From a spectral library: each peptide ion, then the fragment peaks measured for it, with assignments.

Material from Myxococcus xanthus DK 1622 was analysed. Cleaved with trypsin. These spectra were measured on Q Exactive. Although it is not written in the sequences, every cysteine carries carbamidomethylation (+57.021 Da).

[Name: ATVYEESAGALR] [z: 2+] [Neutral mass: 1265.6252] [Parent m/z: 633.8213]
Product m/z|int (%)|assignment
995.479|100|y(9)
254.150|88|b(3)-H2O
832.414|74|y(8)
703.375|64|y(7)
136.076|61|immonium Y
175.119|44|y(1)
574.330|44|y(6)
173.092|35|b(2)
235.144|31|internal VY-CO
145.097|25|a(2)
155.082|24|b(2)-H2O
1094.549|21|y(10)
416.262|18|y(4)
129.102|18|
293.113|18|internal YE
120.081|18|
173.129|18|internal TV-CO
487.299|16|y(5)
201.123|15|internal TV
272.160|15|b(3)
110.072|14|
263.139|14|internal VY
147.113|12|
265.119|11|internal YE-CO
909.436|11|
186.123|11|
100.076|10|
102.056|10|immonium E
1153.516|10|
101.071|10|
1053.516|9|
229.118|8|
303.177|8|
814.398|8|y(8)-H2O
214.118|8|
226.154|7|
209.128|7|
615.326|7|
359.237|7|y(3)
422.153|7|internal YEE
726.336|6|
1038.469|6|
650.359|6|
503.293|6|
187.144|6|
685.360|6|y(7)-H2O
314.134|6|
400.218|6|
242.149|6|internal GAL
127.087|6|
169.096|5|
252.144|5|
215.139|5|
217.082|5|internal ES
402.241|5|
852.408|5|
130.087|4|
720.345|3|
383.192|3|
294.181|3|
982.487|3|
112.087|3|immonium R-NH3
284.123|3|
259.092|3|internal EE
END
Match confidence: near certain

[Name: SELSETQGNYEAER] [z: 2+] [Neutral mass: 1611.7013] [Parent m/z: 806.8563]
Product m/z|int (%)|assignment
217.082|100|b(2)
838.369|62|y(7)
1067.473|58|y(9)
1283.546|48|y(11)
189.086|33|a(2)
966.431|31|y(8)
330.166|30|b(3)
175.119|29|y(1)
1196.515|21|y(10)
375.200|16|y(3)
667.306|13|y(5)
312.155|11|b(3)-H2O
504.241|10|y(4)
691.392|10|
1355.626|10|
781.350|10|y(6)
201.123|9|internal LS
949.408|9|y(8)-NH3
129.102|9|
528.229|5|b(5)-H2O
561.271|5|
399.188|5|b(4)-H2O
742.360|5|
788.431|5|
199.070|4|b(2)-H2O
318.130|4|internal SET
304.162|4|y(2)
300.118|4|internal SET-H2O
1396.628|4|y(12)
230.114|4|internal TQ
1178.527|4|
183.113|3|internal LS-H2O
820.365|3|y(7)-H2O
633.270|3|y(11)-H2O++
417.197|3|b(4)
775.340|3|b(7)
126.054|3|
629.281|3|b(6)-H2O
413.204|3|
358.170|3|y(3)-NH3
END
Match confidence: near certain